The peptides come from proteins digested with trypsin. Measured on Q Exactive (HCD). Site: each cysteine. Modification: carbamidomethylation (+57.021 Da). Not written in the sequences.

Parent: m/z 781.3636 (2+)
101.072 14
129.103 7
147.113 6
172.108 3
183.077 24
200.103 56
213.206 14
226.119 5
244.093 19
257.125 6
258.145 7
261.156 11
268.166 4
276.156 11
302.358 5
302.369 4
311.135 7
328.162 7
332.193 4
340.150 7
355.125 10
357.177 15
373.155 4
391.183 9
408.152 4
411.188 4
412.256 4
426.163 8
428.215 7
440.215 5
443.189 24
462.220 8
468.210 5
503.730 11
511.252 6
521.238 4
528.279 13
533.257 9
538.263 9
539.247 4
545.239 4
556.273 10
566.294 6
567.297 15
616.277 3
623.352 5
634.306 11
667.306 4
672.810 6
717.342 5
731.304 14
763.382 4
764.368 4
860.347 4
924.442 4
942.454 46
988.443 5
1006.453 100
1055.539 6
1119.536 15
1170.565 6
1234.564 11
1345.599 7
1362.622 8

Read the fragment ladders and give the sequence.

Neutral precursor mass: 1560.713 Da, from m/z 781.3636 at charge 2+.

y ions in order from the C-terminus, measured from water plus a proton (19.018):
y1 147.113: +128.095 = K
y2 276.156: +129.043 = E
y3 391.183: +115.027 = D
y4 462.220: +71.037 = A
y5 533.257: +71.037 = A
y6 634.306: +101.049 = T
y? 1006.453: +372.147 = possibly W + W
y? 1119.536: +113.083 = L/I
y? 1234.564: +115.028 = D
y? 1362.622: +128.058 = Q
The whole peptide (MH+) lies 199.10 above the last y ion, matching a gap (could be A + Q, in either order)

Take a proton (1.007) as the start and read the b series from the N-terminus:
b2 200.103: +199.096 = a gap (could be A + Q, in either order)
b3 328.162: +128.059 = Q
b4 443.189: +115.027 = D
b5 556.273: +113.084 = L/I

The steps fix [199.096 Da]QDL[372.147 Da]TAADEK, where a mass stands for residues that they leave open. Any L could be I.

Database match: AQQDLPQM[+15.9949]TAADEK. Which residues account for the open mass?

AQ weighs 199.096, for the gap of 199.096.
PQM[+15.9949] weighs 372.147, for the gap of 372.147.
Whole peptide: calculated 1560.709 Da, measured 1560.713.

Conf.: 0.99
Interpreted peaks:
- imm Q, 101.072
- y_1-H2O, 129.103
- y_1, 147.113
- a_2, 172.108
- b_2-NH3, 183.077
- b_2, 200.103
- internal PQ, 226.119
- internal QD, 244.093
- internal QQ, 257.125
- y_2-H2O, 258.145
- y_2, 276.156
- b_3-NH3, 311.135
- b_3, 328.162
- internal QDL, 357.177
- internal PQM[+15.9949], 373.155
- y_3, 391.183
- b_4-NH3, 426.163
- b_4, 443.189
- y_4, 462.220
- y_9 2+, 503.730
- a_5, 528.279
- y_5, 533.257
- b_5-H2O, 538.263
- b_5-NH3, 539.247
- internal PQM[+15.9949]TA, 545.239
- b_5, 556.273
- internal PQM[+15.9949]TAA, 616.277
- y_6, 634.306
- y_12-H2O 2+, 672.810
- y_7-CH4SO, 717.342
- b_7-H2O, 763.382
- y_9-CH4SO, 942.454
- y_9-H2O, 988.443
- y_9, 1006.453
- y_10-CH4SO, 1055.539
- y_10, 1119.536
- y_11-CH4SO, 1170.565
- y_11, 1234.564
- y_12-NH3, 1345.599
- y_12, 1362.622